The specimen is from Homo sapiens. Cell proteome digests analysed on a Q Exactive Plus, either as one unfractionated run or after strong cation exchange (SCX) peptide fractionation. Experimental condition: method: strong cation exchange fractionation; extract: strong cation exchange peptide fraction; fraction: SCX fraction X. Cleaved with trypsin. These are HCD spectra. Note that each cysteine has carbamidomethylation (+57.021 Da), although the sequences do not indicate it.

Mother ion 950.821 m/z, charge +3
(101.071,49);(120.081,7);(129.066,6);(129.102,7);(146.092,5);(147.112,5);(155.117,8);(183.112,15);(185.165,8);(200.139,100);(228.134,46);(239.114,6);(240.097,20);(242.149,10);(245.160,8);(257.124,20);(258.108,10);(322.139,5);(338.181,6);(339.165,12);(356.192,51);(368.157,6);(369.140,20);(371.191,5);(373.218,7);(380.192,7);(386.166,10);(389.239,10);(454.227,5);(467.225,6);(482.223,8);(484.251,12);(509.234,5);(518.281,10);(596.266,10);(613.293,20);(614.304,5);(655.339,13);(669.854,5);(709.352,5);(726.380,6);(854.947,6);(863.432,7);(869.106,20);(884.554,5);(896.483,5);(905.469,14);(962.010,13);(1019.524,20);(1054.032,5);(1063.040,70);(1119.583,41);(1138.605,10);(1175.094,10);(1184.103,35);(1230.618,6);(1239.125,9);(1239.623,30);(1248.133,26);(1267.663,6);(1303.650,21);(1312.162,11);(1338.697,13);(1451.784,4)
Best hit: NLQQEISDLTEQIAEGGKQIHELEK (confidence 99%)
Mods: none
Formula: C121H200N34O45
Backbone bonds with an ion: 17 of 24
From protein: Myosin-8 (MYH8, P13535)
Position in protein: 1507-1531
Neutral mass: 2849.441 Da
Ions assigned: 200.139: a2, 1063.040: y19^2, 356.192: b3, 101.071: Imm-Q, 228.134: b2, 1119.583: y20^2, 1184.103: y21^2, 1239.623: y22-NH3^2, 1248.133: y22^2, 1303.650: y23-NH3^2, 257.124: int(QQ), 613.293: b5, 1019.524: y18^2, 240.097: int(QE-H2O), 905.469: y16^2, 1338.697: y12, 655.339: y5, 962.010: y17^2, 339.165: b3-NH3, 484.251: b4, 1312.162: y23^2, 518.281: y4, 389.239: y3, 386.166: int(QQE), 242.149: int(LQ), 1175.094: y21-H2O^2, 258.108: int(QE), 596.266: b5-NH3, 1239.125: y22-H2O^2, 129.102: y1-H2O, 380.192: int(IHE), 726.380: b6, 467.225: b4-NH3, 854.947: y15^2, 338.181: b3-H2O, 368.157: int(QQE-H2O), 1267.663: y11, 1054.032: y19-H2O^2, 709.352: b6-NH3, 669.854: y12^2, 896.483: y7, 509.234: int(HELE), 147.112: y1, 371.191: int(QEI), 1451.784: y13